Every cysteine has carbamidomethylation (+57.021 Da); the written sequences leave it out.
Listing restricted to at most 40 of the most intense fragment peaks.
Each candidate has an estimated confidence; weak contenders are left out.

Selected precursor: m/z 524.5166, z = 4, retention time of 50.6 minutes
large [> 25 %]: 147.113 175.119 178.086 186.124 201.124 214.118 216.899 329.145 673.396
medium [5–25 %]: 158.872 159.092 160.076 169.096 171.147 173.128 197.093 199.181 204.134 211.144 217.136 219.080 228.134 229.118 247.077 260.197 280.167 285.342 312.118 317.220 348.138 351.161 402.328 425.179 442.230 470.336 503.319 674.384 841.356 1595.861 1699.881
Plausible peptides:
1) NVDLLSDMVQEHDEPILK | 90%
Modified residues: none | Chemical formula: C90H147N23O32S | Precursor error: +3.3 ppm | Bond coverage: 6 of 17 | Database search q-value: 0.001 | Precursor neutral mass: 2094.037 Da | Order not fixed by the main ion series: N1-V2, L5-E14, P15-I16
Identified fragments:
- 147.113: y1+
- 186.124: a2+
- 197.093: b2-NH3+
- 214.118: b2+
- 260.197: y2+
- 312.118: b3-NH3+
- 329.145: b3+
- 442.230: b4+
- 470.336: y4+

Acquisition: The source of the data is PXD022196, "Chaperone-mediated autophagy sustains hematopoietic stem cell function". The specimen is from Mus musculus. The study asks how chaperone-mediated autophagy (CMA) supports hematopoietic stem cell function, protein quality control and fatty acid metabolism upon stimulation and with age. Sorted mouse LSK cells were profiled by gel-based proteomics, where each gel band is a separate run. Digestion protease: trypsin.